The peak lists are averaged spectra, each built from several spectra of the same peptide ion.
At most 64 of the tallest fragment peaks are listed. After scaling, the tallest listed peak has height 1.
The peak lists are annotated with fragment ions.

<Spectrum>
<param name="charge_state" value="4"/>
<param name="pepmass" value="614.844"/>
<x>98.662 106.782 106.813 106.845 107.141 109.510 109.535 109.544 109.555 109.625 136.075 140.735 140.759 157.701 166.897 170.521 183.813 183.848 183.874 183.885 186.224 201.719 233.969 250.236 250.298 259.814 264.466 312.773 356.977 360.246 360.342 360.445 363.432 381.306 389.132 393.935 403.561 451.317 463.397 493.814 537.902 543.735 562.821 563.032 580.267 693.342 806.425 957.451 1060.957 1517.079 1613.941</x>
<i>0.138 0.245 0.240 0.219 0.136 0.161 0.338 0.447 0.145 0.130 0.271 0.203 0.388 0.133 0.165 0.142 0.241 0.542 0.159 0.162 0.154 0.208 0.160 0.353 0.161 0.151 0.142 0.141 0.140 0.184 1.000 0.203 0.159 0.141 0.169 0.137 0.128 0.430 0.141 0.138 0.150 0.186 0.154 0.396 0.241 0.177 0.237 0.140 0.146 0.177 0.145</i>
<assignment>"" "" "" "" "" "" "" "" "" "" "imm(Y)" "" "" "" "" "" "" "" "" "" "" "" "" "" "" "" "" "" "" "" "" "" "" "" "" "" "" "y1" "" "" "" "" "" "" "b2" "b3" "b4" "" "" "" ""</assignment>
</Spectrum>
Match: [iTRAQ8plex]-C[Carbamidomethyl]DILLLGGGMIFTFYK[iTRAQ8plex], probability 0.90
Mods: an iTRAQ 8-plex tag on the N-terminus, carbamidomethylation on C1 and an iTRAQ 8-plex tag on K16
Monoisotopic mass: 2455.3469 Da
Bonds covered: 4 of 15
Order taken from the database: C1-D2, L5-Y15

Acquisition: The specimen is from Arabidopsis thaliana. MS2 fragmentation method: HCD.